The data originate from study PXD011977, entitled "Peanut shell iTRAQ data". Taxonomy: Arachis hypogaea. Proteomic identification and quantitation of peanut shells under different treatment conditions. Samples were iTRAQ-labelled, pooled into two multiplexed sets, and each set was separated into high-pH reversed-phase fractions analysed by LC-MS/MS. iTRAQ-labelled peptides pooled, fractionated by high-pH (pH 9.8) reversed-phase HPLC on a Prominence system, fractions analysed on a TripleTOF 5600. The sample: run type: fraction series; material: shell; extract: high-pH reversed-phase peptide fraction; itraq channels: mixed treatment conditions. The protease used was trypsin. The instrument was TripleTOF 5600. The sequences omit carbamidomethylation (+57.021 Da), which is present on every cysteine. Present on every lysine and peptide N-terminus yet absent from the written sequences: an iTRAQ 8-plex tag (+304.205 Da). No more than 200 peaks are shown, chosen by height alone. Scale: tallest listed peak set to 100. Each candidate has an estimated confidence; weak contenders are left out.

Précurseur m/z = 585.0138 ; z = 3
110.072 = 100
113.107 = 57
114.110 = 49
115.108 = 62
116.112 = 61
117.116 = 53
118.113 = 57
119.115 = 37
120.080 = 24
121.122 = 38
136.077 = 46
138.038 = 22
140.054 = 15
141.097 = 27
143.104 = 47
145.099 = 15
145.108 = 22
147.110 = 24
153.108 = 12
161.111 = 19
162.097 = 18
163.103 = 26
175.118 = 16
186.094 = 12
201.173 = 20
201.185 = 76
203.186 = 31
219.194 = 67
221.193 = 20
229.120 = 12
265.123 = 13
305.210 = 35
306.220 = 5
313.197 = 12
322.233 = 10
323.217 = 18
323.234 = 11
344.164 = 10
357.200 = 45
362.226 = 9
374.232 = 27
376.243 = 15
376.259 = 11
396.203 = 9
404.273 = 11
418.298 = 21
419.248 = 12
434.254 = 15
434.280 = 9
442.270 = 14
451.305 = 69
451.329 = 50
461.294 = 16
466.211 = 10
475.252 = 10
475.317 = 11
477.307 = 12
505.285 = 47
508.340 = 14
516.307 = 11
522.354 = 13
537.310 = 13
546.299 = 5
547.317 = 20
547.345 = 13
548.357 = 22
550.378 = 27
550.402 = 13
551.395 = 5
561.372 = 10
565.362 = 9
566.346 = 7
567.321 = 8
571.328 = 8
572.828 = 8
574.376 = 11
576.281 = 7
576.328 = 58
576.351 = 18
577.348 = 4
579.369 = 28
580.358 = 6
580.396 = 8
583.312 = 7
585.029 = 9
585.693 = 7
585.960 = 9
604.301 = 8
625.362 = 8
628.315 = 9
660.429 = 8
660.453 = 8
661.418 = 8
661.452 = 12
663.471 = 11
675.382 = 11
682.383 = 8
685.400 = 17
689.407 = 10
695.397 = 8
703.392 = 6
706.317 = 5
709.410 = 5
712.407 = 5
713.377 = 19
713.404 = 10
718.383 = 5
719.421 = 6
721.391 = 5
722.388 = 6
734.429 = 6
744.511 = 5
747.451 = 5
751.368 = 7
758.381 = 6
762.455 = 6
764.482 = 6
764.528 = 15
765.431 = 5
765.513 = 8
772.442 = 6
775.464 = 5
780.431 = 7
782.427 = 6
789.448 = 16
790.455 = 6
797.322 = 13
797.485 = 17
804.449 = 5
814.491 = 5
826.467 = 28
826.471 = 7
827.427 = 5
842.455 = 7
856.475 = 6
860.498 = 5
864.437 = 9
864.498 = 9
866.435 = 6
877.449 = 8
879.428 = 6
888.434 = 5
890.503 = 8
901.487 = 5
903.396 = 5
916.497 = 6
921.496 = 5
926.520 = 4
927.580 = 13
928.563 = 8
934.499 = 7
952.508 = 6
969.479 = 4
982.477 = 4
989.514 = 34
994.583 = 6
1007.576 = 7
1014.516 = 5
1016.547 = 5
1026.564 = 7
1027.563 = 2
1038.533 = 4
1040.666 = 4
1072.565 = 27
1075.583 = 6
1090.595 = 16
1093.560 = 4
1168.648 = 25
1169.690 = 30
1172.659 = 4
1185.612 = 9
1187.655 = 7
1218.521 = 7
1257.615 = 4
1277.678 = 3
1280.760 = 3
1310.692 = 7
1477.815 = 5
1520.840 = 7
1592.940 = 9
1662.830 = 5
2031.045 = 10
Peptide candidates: {"AEAHLYTIVK": "99%"}
Mods: only the fixed ones
Calculated mass: 1752.0395 Da
Precursor error: -11.4 ppm
Share of listed intensity explained: 35%
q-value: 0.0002
Neutral mass: 1752.020 Da
Peak identities: 110.072 = Imm-H, 113.107 = reporter ion, 114.110 = reporter ion, 115.108 = reporter ion, 116.112 = reporter ion, 117.116 = reporter ion, 118.113 = reporter ion, 119.115 = reporter ion, 121.122 = reporter ion, 136.077 = Imm-Y, 305.210 = intact tag, 357.200 = b4^2+, 376.243 = b1, 477.307 = a2, 505.285 = b2, 550.378 = y2, 576.328 = b3, 580.358 = y7-H2O^2+, 663.471 = y3, 689.407 = y9^2+, 713.377 = b4, 764.528 = y4, 826.467 = b5, 927.580 = y5, 989.514 = b6, 1040.666 = y6, 1072.565 = b7-H2O, 1090.595 = b7